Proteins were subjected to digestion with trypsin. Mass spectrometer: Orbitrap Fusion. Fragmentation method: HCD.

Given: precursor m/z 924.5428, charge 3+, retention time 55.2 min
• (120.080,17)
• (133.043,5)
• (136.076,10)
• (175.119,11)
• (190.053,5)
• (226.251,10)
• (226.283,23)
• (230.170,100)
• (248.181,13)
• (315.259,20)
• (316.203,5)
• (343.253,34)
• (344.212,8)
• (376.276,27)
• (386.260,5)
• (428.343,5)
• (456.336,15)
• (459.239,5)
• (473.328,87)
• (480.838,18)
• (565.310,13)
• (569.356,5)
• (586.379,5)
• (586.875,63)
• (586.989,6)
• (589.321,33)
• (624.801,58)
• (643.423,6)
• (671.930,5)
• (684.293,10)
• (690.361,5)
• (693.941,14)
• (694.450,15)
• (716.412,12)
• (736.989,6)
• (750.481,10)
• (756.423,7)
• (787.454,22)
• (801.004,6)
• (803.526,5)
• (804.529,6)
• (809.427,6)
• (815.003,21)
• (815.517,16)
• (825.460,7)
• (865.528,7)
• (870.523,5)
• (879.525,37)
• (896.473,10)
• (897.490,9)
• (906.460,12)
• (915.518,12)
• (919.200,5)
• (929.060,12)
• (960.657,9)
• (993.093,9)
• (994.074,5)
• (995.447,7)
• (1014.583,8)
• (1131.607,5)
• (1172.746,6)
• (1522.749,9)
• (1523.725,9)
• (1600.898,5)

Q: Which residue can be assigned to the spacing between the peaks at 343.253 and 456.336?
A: The residue matching the gap of 113.083 is leucine or isoleucine (L/I), residue mass 113.084.

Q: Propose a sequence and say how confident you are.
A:
1. [+229.1629]-LIFK[+229.1629]PDLTLEEVQAENPK[+229.1629]	99%

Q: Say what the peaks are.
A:
* 230.170 = intact tag
* 473.328 = y_2
* 586.875 = b_6++
* 879.525 = b_11++
* 343.253 = b_1
* 376.276 = y_1
* 787.454 = y_5
* 815.003 = b_10++
* 315.259 = a_1
* 480.838 = b_4++
* 120.080 = Imm-F
* 456.336 = b_2
* 693.941 = b_8++
* 915.518 = y_6
* 716.412 = y_4
* 929.060 = b_12++
* 750.481 = b_9++
* 897.490 = y_6-H2O
* 993.093 = b_13++
* 960.657 = b_4
* 1014.583 = y_7
* 643.423 = b_7++
* 1172.746 = b_6
* 870.523 = b_11-H2O++
* 428.343 = a_2

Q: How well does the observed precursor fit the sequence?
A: Using the theoretical m/z of 924.5436, one obtains an error of -0.8 ppm.

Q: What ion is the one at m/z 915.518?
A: For m/z 915.518, the assignment is y_6: the last 6 residues (QAENPK), charge 1+.

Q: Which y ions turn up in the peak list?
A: y1, y2, y4, y5, y6 and y7.